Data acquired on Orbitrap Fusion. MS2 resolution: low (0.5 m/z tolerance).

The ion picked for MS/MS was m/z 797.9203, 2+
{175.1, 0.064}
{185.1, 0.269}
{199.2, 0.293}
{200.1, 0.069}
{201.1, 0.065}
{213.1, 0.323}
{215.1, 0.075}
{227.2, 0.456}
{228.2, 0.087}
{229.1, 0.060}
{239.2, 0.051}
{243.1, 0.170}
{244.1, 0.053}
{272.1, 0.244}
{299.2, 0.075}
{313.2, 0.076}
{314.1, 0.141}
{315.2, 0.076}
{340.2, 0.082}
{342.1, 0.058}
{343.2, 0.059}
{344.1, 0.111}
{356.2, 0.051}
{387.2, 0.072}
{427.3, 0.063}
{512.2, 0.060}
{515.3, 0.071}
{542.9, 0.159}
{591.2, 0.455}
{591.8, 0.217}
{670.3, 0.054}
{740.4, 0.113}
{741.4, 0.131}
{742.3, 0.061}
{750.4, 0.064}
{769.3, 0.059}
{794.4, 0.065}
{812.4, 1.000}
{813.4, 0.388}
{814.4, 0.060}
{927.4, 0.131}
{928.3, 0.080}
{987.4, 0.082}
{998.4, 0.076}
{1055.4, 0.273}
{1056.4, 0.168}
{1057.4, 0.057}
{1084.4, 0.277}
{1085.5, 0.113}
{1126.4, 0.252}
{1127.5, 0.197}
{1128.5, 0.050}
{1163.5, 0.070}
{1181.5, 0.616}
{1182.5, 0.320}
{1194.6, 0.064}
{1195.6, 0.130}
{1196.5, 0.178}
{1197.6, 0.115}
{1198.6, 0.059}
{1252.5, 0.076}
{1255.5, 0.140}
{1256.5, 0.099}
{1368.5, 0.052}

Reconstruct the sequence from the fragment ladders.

Taking the precursor at m/z 797.9203 with its charge of 2+, we get a neutral mass of 1593.826 Da.

In the y series, reading runs from the C-terminus and begins at water plus a proton (19.018):
y? 185.1: +166.1 = an unresolved gap
y? 272.1: +87.0 = S
y? 387.2: +115.1 = D
y? 515.3: +128.1 = K/Q
y? 812.4: +297.1 = maybe C(+57.02) + H; order not shown
y? 927.4: +115.0 = D
y? 998.4: +71.0 = A
y? 1055.4: +57.0 = G
y? 1126.4: +71.0 = A
y? 1255.5: +129.1 = E
y? 1368.5: +113.0 = L/I
Last y ion to MH+: 226.3 = maybe E + P, or L/I + L/I; order not shown

From the N-terminus, the b series, with one proton (1.007) as its origin:
b2 227.2: +226.2 = maybe E + P, or L/I + L/I; order not shown
b3 340.2: +113.0 = L/I

So far the sequence reads [gap 226.2]LEAGAD[gap 297.1](K/Q)DS[gap 166.1], with masses in place of the unread parts. Any L could be I.

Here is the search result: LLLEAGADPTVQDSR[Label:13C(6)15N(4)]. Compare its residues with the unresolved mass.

226.2: LL, 226.168 by calculation
297.1: PTV, 297.169 by calculation
166.1: R[Label:13C(6)15N(4)], 166.109 by calculation
Calculated mass 1593.824 Da; observed 1593.826 Da.

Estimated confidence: 99%
What each peak is: 185.1 = y1; 272.1 = y2; 387.2 = y3; 515.3 = y4; 812.4 = y7; 927.4 = y8; 998.4 = y9; 1055.4 = y10; 1126.4 = y11; 1255.5 = y12; 1368.5 = y13; 741.4 = y14++; 227.2 = b2; 340.2 = b3; 794.4 = y7-H2O; 199.2 = a2; 512.2 = a5; 813.4 = y7 iso1; 928.3 = y8 iso1; 1056.4 = y10 iso1; 1127.5 = y11 iso1; 1256.5 = y12 iso1